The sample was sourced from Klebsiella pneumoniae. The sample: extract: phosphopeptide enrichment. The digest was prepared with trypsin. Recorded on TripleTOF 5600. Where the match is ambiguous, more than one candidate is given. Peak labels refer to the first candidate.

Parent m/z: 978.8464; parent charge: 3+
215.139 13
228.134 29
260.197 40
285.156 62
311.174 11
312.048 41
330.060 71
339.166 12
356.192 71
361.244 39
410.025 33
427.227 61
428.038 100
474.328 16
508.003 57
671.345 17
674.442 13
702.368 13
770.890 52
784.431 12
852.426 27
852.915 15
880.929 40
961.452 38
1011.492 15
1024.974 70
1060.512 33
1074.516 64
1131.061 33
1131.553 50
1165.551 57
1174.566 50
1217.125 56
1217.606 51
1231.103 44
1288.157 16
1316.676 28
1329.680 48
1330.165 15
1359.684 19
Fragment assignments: y2 +LK = 260.20 | y3 +T = 361.24 | y4 +I = 474.33 | y6 +SI = 674.44 | b7 = 671.35 | b8 +I = 784.43 | b14++ = 770.89 | b15++ +Y = 852.43 | b16++ +G = 880.93 | b18++ +C[Carbamidomethyl]Q = 1024.97 | b19++ +V = 1074.52 | b20++ +I = 1131.06 | b21++ +S = 1174.57 | b22++ +I = 1231.10 | b21-H2O++ = 1165.55 | int(IT) = 215.14 | int(QV) = 228.13
Candidates:
- GRGEISAIQEVERDYGC[Carbamidomethyl]QVISIITLK [0.90]
PTMs: carbamidomethylation on C17 | Intensity explained: 40% | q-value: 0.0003 | Organism: Klebsiella pneumoniae | Stretches of unproven order: G1-A7, Q9-D14, C17-Q18, L25-K26